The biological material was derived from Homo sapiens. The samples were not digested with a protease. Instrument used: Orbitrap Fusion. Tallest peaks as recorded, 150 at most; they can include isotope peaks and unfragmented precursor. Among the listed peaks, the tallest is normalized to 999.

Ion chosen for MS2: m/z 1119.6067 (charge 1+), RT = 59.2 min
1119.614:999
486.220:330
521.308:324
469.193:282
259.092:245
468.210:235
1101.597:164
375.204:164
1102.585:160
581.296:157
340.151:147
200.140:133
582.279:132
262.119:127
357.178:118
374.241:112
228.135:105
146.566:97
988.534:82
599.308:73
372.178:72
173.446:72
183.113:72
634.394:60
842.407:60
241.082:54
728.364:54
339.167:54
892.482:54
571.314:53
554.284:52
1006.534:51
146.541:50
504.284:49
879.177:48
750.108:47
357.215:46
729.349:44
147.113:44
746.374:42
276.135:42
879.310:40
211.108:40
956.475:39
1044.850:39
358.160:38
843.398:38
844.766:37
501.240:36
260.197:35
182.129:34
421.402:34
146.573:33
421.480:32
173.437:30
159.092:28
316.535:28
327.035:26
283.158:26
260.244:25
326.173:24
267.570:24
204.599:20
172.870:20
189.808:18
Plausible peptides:
- QVEEIFNLK (prob. 99%)
Modifications: none | Precursor mass error: +2.0 ppm | Matched intensity: 78% | Backbone bonds with an ion: 7 of 8 | Order taken from the database: Q1-V2
Interpreted peaks:
* 147.113 = y1
* 200.140 = a2
* 228.135 = b2
* 241.082 = int(EE-18)
* 259.092 = int(EE)
* 260.197 = y2
* 262.119 = int(FN)
* 340.151 = int(VEE-18)
* 357.178 = b3
* 358.160 = int(VEE)
* 372.178 = int(EEI)
* 374.241 = y3
* 375.204 = int(IFN)
* 468.210 = b4-18
* 469.193 = b4-17
* 486.220 = b4
* 504.284 = y4-17
* 521.308 = y4
* 571.314 = a5
* 581.296 = b5-18
* 582.279 = b5-17
* 599.308 = b5
* 634.394 = y5
* 728.364 = b6-18
* 729.349 = b6-17
* 746.374 = b6
* 842.407 = b7-18
* 843.398 = b7-17
* 892.482 = y7
* 956.475 = b8-17
* 1101.597 = precursor-18
* 1102.585 = precursor-17
* 1119.614 = precursor